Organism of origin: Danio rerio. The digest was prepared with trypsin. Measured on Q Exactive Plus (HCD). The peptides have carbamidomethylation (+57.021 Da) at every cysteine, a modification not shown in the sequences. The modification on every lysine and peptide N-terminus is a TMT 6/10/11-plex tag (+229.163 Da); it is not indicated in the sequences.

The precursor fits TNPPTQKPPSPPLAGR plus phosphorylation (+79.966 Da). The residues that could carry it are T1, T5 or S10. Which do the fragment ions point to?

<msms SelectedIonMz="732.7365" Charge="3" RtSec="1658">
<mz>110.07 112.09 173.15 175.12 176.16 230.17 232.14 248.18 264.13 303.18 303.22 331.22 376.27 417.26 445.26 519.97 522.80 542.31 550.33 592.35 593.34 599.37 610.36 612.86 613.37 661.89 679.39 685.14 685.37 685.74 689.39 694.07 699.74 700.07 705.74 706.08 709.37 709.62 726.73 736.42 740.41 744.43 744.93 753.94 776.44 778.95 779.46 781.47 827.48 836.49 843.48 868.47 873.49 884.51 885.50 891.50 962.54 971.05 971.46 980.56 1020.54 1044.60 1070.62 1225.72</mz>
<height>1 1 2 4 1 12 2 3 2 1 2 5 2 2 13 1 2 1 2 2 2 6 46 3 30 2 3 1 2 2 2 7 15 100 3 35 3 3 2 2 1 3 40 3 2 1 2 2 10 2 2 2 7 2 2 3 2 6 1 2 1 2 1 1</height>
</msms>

Position of the modification: S10. Written out: TNPPTQKPPS(+79.97)PPLAGR. Putting the modification on S10 matches b7^2 at 613.37, b8^2 at 661.89 and b6 at 868.47; putting it on T5 does not. Modification at S10 explains b1 at 331.22, b2 at 445.26 and b7^2 at 613.37; modification at T1 does not.

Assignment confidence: 99%
Peak annotations: y1 at 175.12, y2 at 232.14, y3 at 303.18, y6 at 610.36, y9 at 971.46, b1 at 331.22, b2 at 445.26, b3 at 542.31, b5 at 740.41, b6 at 868.47, b7 at 1225.72, b7^2 at 613.37, b8^2 at 661.89, y6-NH3 at 593.34, y7-H3PO4 at 679.39, y8-H3PO4 at 776.44, y9-H3PO4 at 873.49, y13-H3PO4^2 at 778.95, y14-H3PO4^2 at 827.48, y15-H3PO4^2 at 884.51, b10-H3PO4^2 at 744.93, b15-H3PO4^2 at 962.54, a1 at 303.22, a2 at 417.26, parent-H3PO4^3 at 700.07, parent-H2O^3 at 726.73, int PPTQK at 781.47, imm R-NH3 at 112.09, tag ion at 230.17, y13-H3PO4^2 iso1 at 779.46